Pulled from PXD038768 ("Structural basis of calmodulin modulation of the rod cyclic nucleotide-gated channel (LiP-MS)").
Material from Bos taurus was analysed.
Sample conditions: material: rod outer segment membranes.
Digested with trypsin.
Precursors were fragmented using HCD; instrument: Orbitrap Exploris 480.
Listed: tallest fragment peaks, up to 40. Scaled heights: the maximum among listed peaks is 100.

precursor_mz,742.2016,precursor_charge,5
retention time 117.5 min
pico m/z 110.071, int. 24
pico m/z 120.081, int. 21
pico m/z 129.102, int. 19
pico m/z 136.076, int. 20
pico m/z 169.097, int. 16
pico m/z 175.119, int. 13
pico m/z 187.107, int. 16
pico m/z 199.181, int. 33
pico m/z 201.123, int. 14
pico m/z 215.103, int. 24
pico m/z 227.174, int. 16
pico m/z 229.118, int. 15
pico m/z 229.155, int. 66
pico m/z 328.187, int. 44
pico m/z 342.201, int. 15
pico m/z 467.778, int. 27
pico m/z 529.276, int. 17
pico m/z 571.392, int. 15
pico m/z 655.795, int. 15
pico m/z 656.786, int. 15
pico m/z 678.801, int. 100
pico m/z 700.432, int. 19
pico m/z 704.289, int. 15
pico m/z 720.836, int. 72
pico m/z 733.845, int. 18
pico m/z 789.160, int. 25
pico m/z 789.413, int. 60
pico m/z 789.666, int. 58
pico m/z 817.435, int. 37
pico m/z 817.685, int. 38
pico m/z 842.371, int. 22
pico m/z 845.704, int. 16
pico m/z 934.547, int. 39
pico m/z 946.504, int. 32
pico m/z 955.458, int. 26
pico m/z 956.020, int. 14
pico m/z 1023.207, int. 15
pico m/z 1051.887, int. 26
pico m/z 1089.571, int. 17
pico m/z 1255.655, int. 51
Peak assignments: H immonium (110.071), y1 (175.119), a2 (187.107), b2 (215.103), b3 (328.187), int(DLL) (342.201), y8^2 (467.778), y5 (571.392), y6 (700.432), y8 (934.547), y25^3 (946.504), y16^2 (956.020), y28^3 (1051.887), y29^3 (1089.571), y22-17^2 (1255.655)
Putative peptide: VDLLLSTQPGREEGTSLELEHLNLQPHEGLLLR
P(correct): 90%
Calculated monoisotopic mass: 3705.9690 Da
Intensity explained: 33%
Protein: SLC3A2 protein (SLC3A2, Q08DL0)
Position in protein: 535-567
Neutral mass: 3705.972 Da